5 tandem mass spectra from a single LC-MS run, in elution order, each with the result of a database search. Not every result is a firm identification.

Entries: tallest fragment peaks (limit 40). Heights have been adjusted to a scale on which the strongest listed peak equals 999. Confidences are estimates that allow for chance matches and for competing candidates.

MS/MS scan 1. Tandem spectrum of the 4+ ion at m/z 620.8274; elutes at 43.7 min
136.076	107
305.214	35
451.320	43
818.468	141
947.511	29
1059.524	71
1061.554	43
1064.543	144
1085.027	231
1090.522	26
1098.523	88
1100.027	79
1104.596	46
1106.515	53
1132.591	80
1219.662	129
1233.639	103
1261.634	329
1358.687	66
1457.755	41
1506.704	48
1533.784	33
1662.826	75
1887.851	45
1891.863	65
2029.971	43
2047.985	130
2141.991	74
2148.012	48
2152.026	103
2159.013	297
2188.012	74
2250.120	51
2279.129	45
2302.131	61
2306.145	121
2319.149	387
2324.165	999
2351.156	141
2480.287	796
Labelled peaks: no ion series assigned
Candidate: none found
Measured neutral mass: 2479.280 Da

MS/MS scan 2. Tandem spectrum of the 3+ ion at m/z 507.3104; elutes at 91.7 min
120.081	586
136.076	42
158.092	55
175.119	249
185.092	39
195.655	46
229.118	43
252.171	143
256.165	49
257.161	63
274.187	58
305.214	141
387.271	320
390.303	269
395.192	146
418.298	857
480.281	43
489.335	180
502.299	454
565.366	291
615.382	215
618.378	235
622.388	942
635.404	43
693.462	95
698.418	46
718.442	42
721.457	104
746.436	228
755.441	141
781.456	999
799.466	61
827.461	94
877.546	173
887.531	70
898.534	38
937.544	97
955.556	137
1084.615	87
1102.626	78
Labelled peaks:
* 175.12 = y1 +R
* 274.19 = y2 +V
* 387.27 = y3 +I
* 502.30 = y4 +D
* 615.38 = y5 +L
* 698.42 = y6 +T(-18.01)
* 799.47 = y7 +T
* 898.53 = y8 +V
* 955.56 = y9 +G
* 1102.63 = y10 +F
* 418.30 = b1 +(+304.21)-I
* 565.37 = b2 +F
* 622.39 = b3 +G
* 721.46 = b4 +V
* 158.09 = y1-NH3
* 257.16 = y2-NH3
* 781.46 = y7-H2O
* 937.54 = y9-H2O
* 1084.62 = y10-H2O
* 887.53 = b6-H2O
* 390.30 = a1
* 693.46 = a4
* 185.09 = internal TT(-18.01)
* 229.12 = internal LD
* 120.08 = imm F
* 305.21 = whole tag
Candidate: (+304.21)-IFGVTT(-18.01)LDIVR
Confidence in the match: moderate, 75%
Close rivals: (+304.21)-IFGVT(-18.01)TLDIVR (very weak, 10%)
The fragments leave the site open.
Measured neutral mass: 1518.909 Da

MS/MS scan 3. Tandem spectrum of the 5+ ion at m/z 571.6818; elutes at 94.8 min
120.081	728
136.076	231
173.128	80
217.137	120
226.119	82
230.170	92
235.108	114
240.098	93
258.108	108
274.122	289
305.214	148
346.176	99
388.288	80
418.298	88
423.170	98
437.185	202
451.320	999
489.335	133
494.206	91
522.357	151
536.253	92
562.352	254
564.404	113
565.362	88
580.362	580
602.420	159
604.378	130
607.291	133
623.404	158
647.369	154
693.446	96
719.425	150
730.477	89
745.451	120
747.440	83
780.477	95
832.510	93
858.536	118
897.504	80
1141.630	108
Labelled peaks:
* 451.32 = y1 +K(+304.21)
* 580.36 = y2 +E
* 693.45 = y3 +L
* 780.48 = y4 +S
* 274.12 = b2 +LC(+57.02)
* 437.19 = b3 +Y
* 536.25 = b4 +V
* 607.29 = b5 +A
* 562.35 = y2-H2O
* 240.10 = internal EQ-H2O
* 258.11 = internal EQ
* 423.17 = internal C(+57.02)YV
* 494.21 = internal C(+57.02)YVA
* 120.08 = imm F
* 136.08 = imm Y
* 305.21 = whole tag
Candidate: LC(+57.02)YVALDFEQEMATAASSSSLEK(+304.21)
Confidence in the match: strong, 90%
Mods: carbamidomethylation on C2 and a TMTpro tag on K23; Chemical formula: C117[13C]7H197N27[15N]2O43S2; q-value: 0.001; Measured neutral mass: 2853.373 Da; Stretches of unproven order: L1-C2, L6-S19

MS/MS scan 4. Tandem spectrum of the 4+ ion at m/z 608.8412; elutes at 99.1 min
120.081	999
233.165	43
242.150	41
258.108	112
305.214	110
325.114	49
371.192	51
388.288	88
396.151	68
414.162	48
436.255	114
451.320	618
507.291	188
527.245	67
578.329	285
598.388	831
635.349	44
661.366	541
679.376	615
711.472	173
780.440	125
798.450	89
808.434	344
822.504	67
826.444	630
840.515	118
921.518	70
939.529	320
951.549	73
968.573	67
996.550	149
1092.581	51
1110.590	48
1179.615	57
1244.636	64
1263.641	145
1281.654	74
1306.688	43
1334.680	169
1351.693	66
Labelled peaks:
* 451.32 = y1 +K(+304.21)
* 598.39 = y2 +F
* 711.47 = y3 +L
* 840.52 = y4 +E
* 968.57 = y5 +Q
* 436.26 = b1 +(+304.21)-M
* 507.29 = b2 +A
* 578.33 = b3 +A
* 679.38 = b4 +T
* 826.44 = b5 +F
* 939.53 = b6 +I
* 996.55 = b7 +G
* 1110.59 = b8 +N
* 1179.62 = b9 +S(-18.01)
* 1351.69 = b11 +TA
* 822.50 = y4-H2O
* 951.55 = y5-NH3
* 661.37 = b4-H2O
* 808.43 = b5-H2O
* 921.52 = b6-H2O
* 1092.58 = b8-H2O
* 1263.64 = b10-NH3
* 1334.68 = b11-NH3
* 798.45 = a5
* 242.15 = internal IQ
* 258.11 = internal QE
* 371.19 = internal IQE
* 120.08 = imm F
* 305.21 = whole tag
Candidate: (+304.21)-MAATFIGNS(-18.01)TAIQELFK(+304.21)
Confidence in the match: weak, 50%
Close rivals: (+304.21)-MAATFIGNST(-18.01)AIQELFK(+304.21) (very weak, 35%)
The fragments leave the site open.
Organism: Rattus norvegicus; Measured neutral mass: 2431.336 Da

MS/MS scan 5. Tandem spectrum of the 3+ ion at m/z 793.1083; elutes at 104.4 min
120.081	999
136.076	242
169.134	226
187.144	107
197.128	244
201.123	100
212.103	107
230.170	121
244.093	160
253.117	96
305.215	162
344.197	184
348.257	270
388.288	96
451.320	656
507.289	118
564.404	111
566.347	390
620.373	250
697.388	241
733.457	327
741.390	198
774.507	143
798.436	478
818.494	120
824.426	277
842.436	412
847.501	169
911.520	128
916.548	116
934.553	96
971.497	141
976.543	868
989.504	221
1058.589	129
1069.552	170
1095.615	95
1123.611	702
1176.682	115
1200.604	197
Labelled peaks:
* 451.32 = y1 +K(+304.21)
* 566.35 = y2 +D
* 697.39 = y3 +M
* 798.44 = y4 +T
* 911.52 = y5 +I
* 1058.59 = y6 +F
* 507.29 = b1 +(+304.21)-W(+15.99)
* 620.37 = b2 +L
* 733.46 = b3 +L
* 847.50 = b4 +N
* 976.54 = b5 +E
* 1123.61 = b6 +F
* 1095.62 = a6
* 169.13 = internal PV-CO
* 197.13 = internal PV
* 244.09 = internal NE
* 344.20 = internal FPV
* 120.08 = imm F
* 305.22 = whole tag
Candidate: (+304.21)-W(+15.99)LLNEFPVFITMDK(+304.21)
Confidence in the match: strong, 90%
Mods: a TMTpro tag on the N-terminus, oxidation on W1 and a TMTpro tag on K14; Chemical formula: C101[13C]14H175N19[15N]4O28S; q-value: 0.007; Organism: Rattus norvegicus; Measured neutral mass: 2376.303 Da; Stretches of unproven order: P7-V8

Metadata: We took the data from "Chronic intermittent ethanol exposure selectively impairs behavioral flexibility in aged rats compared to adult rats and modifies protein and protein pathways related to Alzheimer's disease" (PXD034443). Sample origin: Rattus norvegicus. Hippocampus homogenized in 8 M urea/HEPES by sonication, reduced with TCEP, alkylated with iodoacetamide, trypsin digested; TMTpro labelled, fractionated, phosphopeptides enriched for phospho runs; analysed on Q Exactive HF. Sample conditions: material: hippocampus; time: young adult (8 weeks old at start); tmt mix: ethanol gavage and water gavage rats; fraction: 18. The sample was digested using trypsin. The instrument used was Q Exactive HF.